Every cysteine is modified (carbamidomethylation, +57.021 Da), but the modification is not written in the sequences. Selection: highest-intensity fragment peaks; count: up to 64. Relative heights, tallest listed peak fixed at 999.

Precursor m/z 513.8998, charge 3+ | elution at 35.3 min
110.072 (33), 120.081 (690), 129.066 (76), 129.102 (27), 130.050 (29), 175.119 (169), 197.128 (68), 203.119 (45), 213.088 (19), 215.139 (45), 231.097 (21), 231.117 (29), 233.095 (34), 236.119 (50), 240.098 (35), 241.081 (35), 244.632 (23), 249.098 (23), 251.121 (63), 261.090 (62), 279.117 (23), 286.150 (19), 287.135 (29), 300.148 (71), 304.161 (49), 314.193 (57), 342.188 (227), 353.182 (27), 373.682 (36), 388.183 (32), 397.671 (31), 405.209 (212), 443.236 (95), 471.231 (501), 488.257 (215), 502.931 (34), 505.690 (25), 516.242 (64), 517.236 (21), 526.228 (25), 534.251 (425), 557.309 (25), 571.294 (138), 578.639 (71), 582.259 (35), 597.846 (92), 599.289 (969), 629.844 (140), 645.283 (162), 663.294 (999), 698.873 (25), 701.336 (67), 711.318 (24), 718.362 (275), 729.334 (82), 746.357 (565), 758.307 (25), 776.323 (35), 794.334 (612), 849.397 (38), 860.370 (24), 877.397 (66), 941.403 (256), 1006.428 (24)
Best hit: RGGAEQFMEETER
Estimated confidence: 0.99
Monoisotopic mass: 1538.6784 Da; Backbone bonds with an ion: 9 of 12; Measured neutral mass: 1538.678 Da
Annotated peaks: 175.119 -> y1, 304.161 -> y2, 405.209 -> y3, 534.251 -> y4, 663.294 -> y5, 794.334 -> y6, 397.671 -> y6 2+, 941.403 -> y7, 342.188 -> b4, 471.231 -> b5, 236.119 -> b5 2+, 599.289 -> b6, 300.148 -> b6 2+, 746.357 -> b7, 373.682 -> b7 2+, 877.397 -> b8, 286.150 -> y2-H2O, 287.135 -> y2-NH3, 388.183 -> y3-NH3, 516.242 -> y4-H2O, 645.283 -> y5-H2O, 776.323 -> y6-H2O, 526.228 -> y8-H2O 2+, 582.259 -> b6-NH3, 729.334 -> b7-NH3, 860.370 -> b8-NH3, 314.193 -> a4, 443.236 -> a5, 571.294 -> a6, 718.362 -> a7, 849.397 -> a8, 129.066 -> int(GA), 213.088 -> int(ET-H2O), 231.097 -> int(ET), 233.095 -> int(ME-CO), 251.121 -> int(FM-CO), 261.090 -> int(ME), 279.117 -> int(FM), 120.081 -> imm(F)

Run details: In terms of species, the sample is from Homo sapiens. MS/MS fragmentation: HCD.